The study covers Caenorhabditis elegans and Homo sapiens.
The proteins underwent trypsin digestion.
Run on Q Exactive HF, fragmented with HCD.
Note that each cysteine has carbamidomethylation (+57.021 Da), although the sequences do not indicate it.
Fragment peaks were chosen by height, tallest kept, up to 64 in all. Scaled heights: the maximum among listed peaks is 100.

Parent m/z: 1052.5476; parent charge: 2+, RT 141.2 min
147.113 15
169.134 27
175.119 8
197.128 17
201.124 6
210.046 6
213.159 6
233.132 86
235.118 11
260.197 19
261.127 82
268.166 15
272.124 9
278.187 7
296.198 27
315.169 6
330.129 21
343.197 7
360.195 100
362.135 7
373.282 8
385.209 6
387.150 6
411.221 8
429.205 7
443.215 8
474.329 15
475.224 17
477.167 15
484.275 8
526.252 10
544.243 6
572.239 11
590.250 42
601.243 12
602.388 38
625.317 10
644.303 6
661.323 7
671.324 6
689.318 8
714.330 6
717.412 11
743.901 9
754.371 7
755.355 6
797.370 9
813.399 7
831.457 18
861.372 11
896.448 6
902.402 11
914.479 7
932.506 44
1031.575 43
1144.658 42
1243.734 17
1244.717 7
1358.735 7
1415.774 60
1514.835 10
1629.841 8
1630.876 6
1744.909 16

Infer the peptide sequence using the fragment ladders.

Neutral precursor mass: 2103.081 Da, from m/z 1052.5476 at charge 2+.

y series | from C-terminus | start H2O + H+ (19.018):
y1 147.113: +128.095 = K
y2 260.197: +113.084 = L/I
y3 373.282: +113.085 = L/I
y4 474.329: +101.047 = T
y 602.388: +128.059 = a gap consistent with Q, or A + G
y 717.412: +115.024 = D
y 831.457: +114.045 = N
y 932.506: +101.049 = T
y 1031.575: +99.069 = V
y 1144.658: +113.083 = L/I
y 1243.734: +99.076 = V
y 1415.774: +172.040 = a gap consistent with D + G
y 1514.835: +99.061 = V
From the last y ion to the intact peptide (MH+): 589.25 = an unassigned stretch

b ladder (N-terminus first), start = proton (1.007):
b2 261.127: +260.120 = a gap consistent with L/I + M(+15.99), or P + Y
b3 360.195: +99.068 = V
b4 475.224: +115.029 = D
b5 590.250: +115.026 = D
b6 689.318: +99.068 = V
b8 861.372: +172.054 = a gap consistent with D + G

Result: [260.120 Da]VDDV[172.054 Da]VLVTND[128.059 Da]TLLK, incomplete where a mass is shown. Read L as L or I.

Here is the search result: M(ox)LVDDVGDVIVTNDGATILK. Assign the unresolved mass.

260.120: M(ox)L, 260.119 by calculation
172.054: GD, 172.048 by calculation
128.059: GA, 128.059 by calculation
Its calculated mass is 2103.077 Da, and the precursor gives 2103.081.

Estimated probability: 99%
Fragment assignments:
147.113: y1
197.128: b2-CH4SO
201.124: VT internal
213.159: LV internal
233.132: a2
260.197: y2
261.127: b2
272.124: DVG internal
296.198: b3-CH4SO
315.169: VTN internal
330.129: VDD internal
343.197: GATI internal
360.195: b3
373.282: y3
385.209: GDVI internal
387.150: DDVG internal
411.221: b4-CH4SO
443.215: LVDD internal
474.329: y4
475.224: b4
526.252: b5-CH4SO
572.239: b5-H2O
590.250: b5
602.388: y6
625.317: b6-CH4SO
661.323: a6
689.318: b6
717.412: y7
797.370: b8-CH4SO
831.457: y8
861.372: b8
932.506: y9
1031.575: y10
1144.658: y11
1243.734: y12
1415.774: y14
1514.835: y15
1744.909: y17